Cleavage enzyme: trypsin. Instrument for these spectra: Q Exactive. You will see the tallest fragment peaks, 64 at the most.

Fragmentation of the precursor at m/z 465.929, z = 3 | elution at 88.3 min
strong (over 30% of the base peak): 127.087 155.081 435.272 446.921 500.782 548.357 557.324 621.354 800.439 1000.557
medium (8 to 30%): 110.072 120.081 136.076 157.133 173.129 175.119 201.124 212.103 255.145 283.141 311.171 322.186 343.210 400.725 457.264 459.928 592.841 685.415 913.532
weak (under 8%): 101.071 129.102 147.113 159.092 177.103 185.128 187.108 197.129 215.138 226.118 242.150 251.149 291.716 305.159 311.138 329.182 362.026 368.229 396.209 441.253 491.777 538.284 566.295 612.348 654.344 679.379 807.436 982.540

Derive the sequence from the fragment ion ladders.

Converting the precursor at m/z 465.929 (3+) to neutral mass gives 1394.765 Da.

y series from the C-terminal end, starting value H2O + H+ (19.018):
y1 175.119: +156.101 = R
y2 322.186: +147.067 = F
y3 435.272: +113.086 = L/I
y4 548.357: +113.085 = L/I
y5 685.415: +137.058 = H
y6 800.439: +115.024 = D
y7 913.532: +113.093 = L/I
y8 1000.557: +87.025 = S
Last y ion to MH+: 395.22 = a stretch that the mass alone does not identify

b ions read from the N-terminal end; the starting point is a proton (1.007):
b2 155.081: +154.074 = a gap (could be G + P, in either order)
b3 212.103: +57.022 = G
b4 283.141: +71.038 = A

Joining the ladders at b 283.141 and y 1000.557: 113.08 = L/I

These steps get as far as [gap 154.074]GALSLDHLLFR, leaving the gaps open. L = Leu or Ile.

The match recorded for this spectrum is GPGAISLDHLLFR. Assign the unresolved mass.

154.074 Da is GP, whose residues add up to 154.074.
The whole peptide comes to 1394.767 Da, against 1394.765 measured.

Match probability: 99%
Marked peaks: imm H 110.072, imm F 120.081, a2 127.087, b2 155.081, int(AI-CO) 157.133, int(IS-CO) 173.129, y1 175.119, int(AI) 185.128, int(IS) 201.124, b3 212.103, int(PGA) 226.118, int(GAI) 242.150, int(HL) 251.149, a4 255.145, b4 283.141, y2-NH3 305.159, y2 322.186, int(GAIS) 329.182, y5++ 343.210, y6++ 400.725, y3 435.272, y12+++ 446.921, y7++ 457.264, precursor-H2O+++ 459.928, y8-H2O++ 491.777, y8++ 500.782, y4 548.357, y9++ 557.324, y10++ 592.841, y11-H2O++ 612.348, y11++ 621.354, y5 685.415, y6 800.439, y7 913.532, y8-H2O 982.540, y8 1000.557